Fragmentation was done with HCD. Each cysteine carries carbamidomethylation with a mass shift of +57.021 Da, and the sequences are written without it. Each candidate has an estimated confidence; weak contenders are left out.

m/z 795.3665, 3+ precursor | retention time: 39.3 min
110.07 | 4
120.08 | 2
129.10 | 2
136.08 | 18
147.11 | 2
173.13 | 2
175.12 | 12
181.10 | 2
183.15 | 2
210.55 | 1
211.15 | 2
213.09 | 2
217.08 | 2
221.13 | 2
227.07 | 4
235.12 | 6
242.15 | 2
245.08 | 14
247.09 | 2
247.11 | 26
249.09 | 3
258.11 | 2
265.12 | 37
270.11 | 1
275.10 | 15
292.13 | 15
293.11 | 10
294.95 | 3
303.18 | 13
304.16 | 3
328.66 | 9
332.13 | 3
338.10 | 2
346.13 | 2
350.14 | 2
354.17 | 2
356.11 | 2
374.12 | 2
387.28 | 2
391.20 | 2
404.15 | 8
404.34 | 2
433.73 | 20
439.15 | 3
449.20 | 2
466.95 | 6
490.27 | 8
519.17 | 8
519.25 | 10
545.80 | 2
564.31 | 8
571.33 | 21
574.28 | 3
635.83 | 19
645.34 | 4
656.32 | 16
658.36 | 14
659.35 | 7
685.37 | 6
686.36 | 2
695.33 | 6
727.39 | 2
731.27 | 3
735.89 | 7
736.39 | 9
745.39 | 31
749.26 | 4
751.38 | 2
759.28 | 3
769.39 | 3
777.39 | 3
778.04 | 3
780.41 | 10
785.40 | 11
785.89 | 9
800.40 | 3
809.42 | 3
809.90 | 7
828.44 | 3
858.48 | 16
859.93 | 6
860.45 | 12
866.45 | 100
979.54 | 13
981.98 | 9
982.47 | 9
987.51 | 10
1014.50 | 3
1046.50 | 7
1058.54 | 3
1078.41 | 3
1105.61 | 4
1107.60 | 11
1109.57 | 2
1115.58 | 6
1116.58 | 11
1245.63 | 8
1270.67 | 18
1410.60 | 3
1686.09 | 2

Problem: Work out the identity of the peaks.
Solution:
175.12: y1 +R
303.18: y2 +Q
519.25: y4 +SE
656.32: y5 +H
328.66: y5++
769.39: y6 +I
866.45: y7 +P
433.73: y7++
979.54: y8 +I
490.27: y8++
1107.60: y9 +Q
1270.67: y10 +Y
635.83: y10++
685.37: y11++ +V
735.89: y12++ +T
809.42: y13++ +M[Oxidation]
859.93: y14++ +T
981.98: y16++ +DE
1046.50: y17++ +E
293.11: b2 +EY
751.38: y6-H2O
727.39: y12-NH3++
800.40: y13-H2O++
275.10: b2-H2O
404.15: b3-H2O
519.17: b4-H2O
749.26: b6-H2O
265.12: a2
183.15: int IP-CO
211.15: int IP
217.08: int SE
227.07: int ED-H2O
242.15: int QI
245.08: int ED
249.09: int TM[Oxidation]
292.13: int YQ
332.13: int TM[Oxidation]T-H2O
346.13: int DET
350.14: int TM[Oxidation]T
356.11: int EDE-H2O
374.12: int EDE
391.20: int VYQ
110.07: imm H
136.08: imm Y
736.39: y12++ M+1

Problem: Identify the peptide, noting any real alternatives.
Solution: EYEDETM[Oxidation]TVYQIPIHSEQR - 99%

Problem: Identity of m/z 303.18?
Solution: The signal at m/z 303.18 corresponds to y2, namely the last 2 residues (QR), charge 1+.

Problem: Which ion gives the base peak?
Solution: It is y7 at m/z 866.45: the last 7 residues (PIHSEQR), charge 1+.

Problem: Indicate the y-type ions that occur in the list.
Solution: y1, y2, y4, y5, y6, y7, y8, y9, y10, y11, y12, y13, y14, y16 and y17.